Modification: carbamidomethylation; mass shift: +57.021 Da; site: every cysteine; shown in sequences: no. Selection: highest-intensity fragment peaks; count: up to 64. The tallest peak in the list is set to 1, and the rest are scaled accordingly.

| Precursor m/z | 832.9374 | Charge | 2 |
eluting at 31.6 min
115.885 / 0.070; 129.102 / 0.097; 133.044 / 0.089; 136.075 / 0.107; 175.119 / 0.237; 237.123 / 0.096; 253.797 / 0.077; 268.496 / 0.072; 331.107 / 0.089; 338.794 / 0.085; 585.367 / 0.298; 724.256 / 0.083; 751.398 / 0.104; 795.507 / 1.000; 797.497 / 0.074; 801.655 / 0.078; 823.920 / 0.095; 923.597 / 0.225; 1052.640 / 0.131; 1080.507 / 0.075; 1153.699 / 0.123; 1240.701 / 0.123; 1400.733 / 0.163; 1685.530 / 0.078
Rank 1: YTCSTEKPIPVTIR (99%)
Mods: only the fixed ones
Formula: C73H121N19O23S
Theoretical neutral mass: 1663.8603 Da
Bonds covered: 9 of 13
Protein's organism: Aspergillus brasiliensis
Observed mass: 1663.860 Da
Residues the ladder does not order: P8-I9, P10-I13
Ions assigned:
115.885 / 0.070 "unknown"; 129.102 / 0.097 "unknown"; 133.044 / 0.089 "Imm-C(cam)"; 136.075 / 0.107 "Imm-Y"; 175.119 / 0.237 "y1+"; 237.123 / 0.096 "a2+"; 253.797 / 0.077 "unknown"; 268.496 / 0.072 "unknown"; 331.107 / 0.089 "unknown"; 338.794 / 0.085 "unknown"; 585.367 / 0.298 "y5+"; 724.256 / 0.083 "b6-H2O+"; 751.398 / 0.104 "y13++"; 795.507 / 1.000 "y7+"; 797.497 / 0.074 "unknown"; 801.655 / 0.078 "unknown"; 823.920 / 0.095 "precursor-H2O++"; 923.597 / 0.225 "y8+"; 1052.640 / 0.131 "y9+"; 1080.507 / 0.075 "b9+"; 1153.699 / 0.123 "y10+"; 1240.701 / 0.123 "y11+"; 1400.733 / 0.163 "y12+"; 1685.530 / 0.078 "unknown"

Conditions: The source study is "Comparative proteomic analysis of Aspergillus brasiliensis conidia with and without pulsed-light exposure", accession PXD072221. Organism of origin: Aspergillus brasiliensis CBS 101740. Digestion of the proteins employed trypsin. Data were collected on Q Exactive HF.